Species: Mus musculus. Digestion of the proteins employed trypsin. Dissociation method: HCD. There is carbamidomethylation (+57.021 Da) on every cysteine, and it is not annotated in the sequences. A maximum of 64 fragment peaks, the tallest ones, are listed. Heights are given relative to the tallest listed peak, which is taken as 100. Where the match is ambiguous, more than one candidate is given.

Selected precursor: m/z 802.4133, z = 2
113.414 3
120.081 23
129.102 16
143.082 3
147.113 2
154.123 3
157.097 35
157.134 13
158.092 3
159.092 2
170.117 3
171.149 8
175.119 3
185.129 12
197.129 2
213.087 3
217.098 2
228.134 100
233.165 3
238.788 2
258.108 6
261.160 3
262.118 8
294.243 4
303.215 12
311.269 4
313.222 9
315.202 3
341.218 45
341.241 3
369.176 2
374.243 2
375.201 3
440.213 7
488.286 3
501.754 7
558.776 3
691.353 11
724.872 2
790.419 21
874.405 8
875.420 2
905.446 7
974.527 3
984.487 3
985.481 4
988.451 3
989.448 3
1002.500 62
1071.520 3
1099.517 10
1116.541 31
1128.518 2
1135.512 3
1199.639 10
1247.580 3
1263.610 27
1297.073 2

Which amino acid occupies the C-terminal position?
Lysine, written K.

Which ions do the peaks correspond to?
- 147.113: y1 +K
- 303.215: y2 +R
- 691.353: y5 +SWD
- 790.419: y6 +V
- 905.446: y7 +D
- 1002.500: y8 +P
- 501.754: y8^2+
- 1116.541: y9 +N
- 558.776: y9^2+
- 1263.610: y10 +F
- 157.097: b1 +[+43.0058]-L
- 228.134: b2 +A
- 341.218: b3 +L
- 488.286: b4 +F
- 984.487: y8-H2O
- 985.481: y8-NH3
- 1099.517: y9-NH3
- 129.102: a1
- 313.222: a3
- 157.134: int. AL-CO
- 185.129: int. AL
- 213.087: int. PD
- 233.165: int. LF-CO
- 261.160: int. LF
- 262.118: int. FN
- 375.201: int. LFN
- 120.081: immonium F
- 159.092: immonium W

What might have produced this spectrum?
[+43.0058]-LALFNPDVSWDRK 90%

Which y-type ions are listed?
y1, y2, y5, y6, y7, y8, y9 and y10.

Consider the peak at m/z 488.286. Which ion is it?
What appears at m/z 488.286 is b4, namely the first 4 residues (LALF), charge 1+.

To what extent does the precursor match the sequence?
The mass error is -2.1 ppm, as the calculated m/z is 802.4150.